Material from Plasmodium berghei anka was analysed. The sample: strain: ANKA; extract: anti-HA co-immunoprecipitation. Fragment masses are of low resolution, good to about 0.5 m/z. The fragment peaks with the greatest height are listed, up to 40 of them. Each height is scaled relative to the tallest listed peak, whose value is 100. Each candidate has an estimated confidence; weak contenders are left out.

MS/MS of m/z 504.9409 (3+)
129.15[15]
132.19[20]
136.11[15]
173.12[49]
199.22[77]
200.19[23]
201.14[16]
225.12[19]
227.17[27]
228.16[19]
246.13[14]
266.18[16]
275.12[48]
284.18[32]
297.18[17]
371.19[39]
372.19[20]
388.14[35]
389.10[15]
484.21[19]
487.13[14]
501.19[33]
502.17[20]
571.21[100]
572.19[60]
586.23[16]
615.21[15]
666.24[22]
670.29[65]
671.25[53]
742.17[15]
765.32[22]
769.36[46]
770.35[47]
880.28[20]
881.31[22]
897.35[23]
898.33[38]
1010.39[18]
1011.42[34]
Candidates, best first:
1) ILN(deam)C(cam)LQ(deam)VVSLSHK, probability 0.99
Modifications: deamidation on N3, carbamidomethylation on C4 and deamidation on Q6 | Calculated mass: 1511.8018 Da | Mass error: -0.6 ppm | Precursor neutral mass: 1511.801 Da | Order not shown by the fragments: H12-K13
Annotated peaks:
y2: 284.18
y3: 371.19
y4: 484.21
y5: 571.21
y6: 670.29
y7: 769.36
y8: 898.33
y9: 1011.42
y10(2+): 586.23
b2: 227.17
y1-18: 129.15
y2-18: 266.18
a2: 199.22
b5 or b11(2+): 615.21